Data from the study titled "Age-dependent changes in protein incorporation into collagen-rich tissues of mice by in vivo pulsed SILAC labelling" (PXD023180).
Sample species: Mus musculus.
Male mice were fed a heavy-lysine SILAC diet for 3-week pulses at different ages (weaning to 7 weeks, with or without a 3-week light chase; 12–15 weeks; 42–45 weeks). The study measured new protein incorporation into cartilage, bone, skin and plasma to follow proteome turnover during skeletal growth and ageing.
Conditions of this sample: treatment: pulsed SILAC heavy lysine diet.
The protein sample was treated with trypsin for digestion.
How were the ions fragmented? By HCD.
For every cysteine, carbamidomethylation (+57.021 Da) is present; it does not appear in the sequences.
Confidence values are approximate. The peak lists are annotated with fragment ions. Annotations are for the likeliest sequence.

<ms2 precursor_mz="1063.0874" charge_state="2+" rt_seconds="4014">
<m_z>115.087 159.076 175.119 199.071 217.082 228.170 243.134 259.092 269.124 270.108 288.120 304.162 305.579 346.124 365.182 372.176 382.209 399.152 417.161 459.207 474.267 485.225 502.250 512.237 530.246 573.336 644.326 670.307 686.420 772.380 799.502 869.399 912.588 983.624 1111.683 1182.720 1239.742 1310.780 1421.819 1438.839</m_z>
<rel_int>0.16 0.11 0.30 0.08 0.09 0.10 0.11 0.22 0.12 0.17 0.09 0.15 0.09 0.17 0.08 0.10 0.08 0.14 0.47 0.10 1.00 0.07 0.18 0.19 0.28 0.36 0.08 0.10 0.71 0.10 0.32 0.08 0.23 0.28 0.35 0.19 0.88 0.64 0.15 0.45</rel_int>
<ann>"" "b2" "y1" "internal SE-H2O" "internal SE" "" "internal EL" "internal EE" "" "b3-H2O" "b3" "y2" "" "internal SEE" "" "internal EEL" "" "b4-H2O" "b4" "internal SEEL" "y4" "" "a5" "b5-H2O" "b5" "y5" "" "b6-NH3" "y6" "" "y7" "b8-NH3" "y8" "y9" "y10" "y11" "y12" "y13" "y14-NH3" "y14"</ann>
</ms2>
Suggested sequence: ASEELR[Deamidated]QAGAQALILVGLER (very high)
PTMs: citrullination on R6
Elemental formula: C91H157N27O31
Protein match: Collagen alpha-3(VI) chain (Col6a3, E9PWQ3)
Protein's organism: Mus musculus
Neutral mass: 2124.160 Da
Order taken from the database: A1-S2, G17-L18